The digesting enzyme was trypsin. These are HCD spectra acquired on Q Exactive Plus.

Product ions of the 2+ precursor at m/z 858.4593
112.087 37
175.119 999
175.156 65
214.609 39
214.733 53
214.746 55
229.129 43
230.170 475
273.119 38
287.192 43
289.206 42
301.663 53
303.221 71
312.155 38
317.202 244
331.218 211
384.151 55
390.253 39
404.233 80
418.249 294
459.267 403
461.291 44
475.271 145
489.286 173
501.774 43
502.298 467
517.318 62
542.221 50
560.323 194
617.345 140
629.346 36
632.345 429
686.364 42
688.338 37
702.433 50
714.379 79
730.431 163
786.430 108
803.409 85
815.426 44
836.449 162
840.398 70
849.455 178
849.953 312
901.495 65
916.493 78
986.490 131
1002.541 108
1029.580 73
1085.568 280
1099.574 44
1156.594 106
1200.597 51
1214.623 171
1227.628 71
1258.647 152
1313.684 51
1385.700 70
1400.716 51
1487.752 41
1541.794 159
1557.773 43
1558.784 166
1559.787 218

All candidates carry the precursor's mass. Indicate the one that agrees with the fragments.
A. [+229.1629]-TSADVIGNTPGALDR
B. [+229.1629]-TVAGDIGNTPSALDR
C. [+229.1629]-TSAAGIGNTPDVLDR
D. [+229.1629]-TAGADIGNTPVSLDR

[+229.1629]-TSAAGIGNTPDVLDR, labeled C. Count the b and y ions that match: 8 for A, 5 for B, 19 for C and 5 for D.

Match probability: 99%
Interpreted peaks:
175.119 → y1
502.298 → y4
714.379 → y6
815.426 → y7
986.490 → y9
1156.594 → y11
1227.628 → y12
1385.700 → y14
331.218 → b1
418.249 → b2
489.286 → b3
560.323 → b4
617.345 → b5
730.431 → b6
901.495 → b8
1002.541 → b9
1214.623 → b11
1313.684 → b12
1541.794 → b14
273.119 → y2-NH3
303.221 → a1
390.253 → a2
461.291 → a3
702.433 → a6
849.455 → precursor-H2O++
849.953 → precursor-NH3++
312.155 → internal PDV
112.087 → R-NH3 immonium
230.170 → tag ion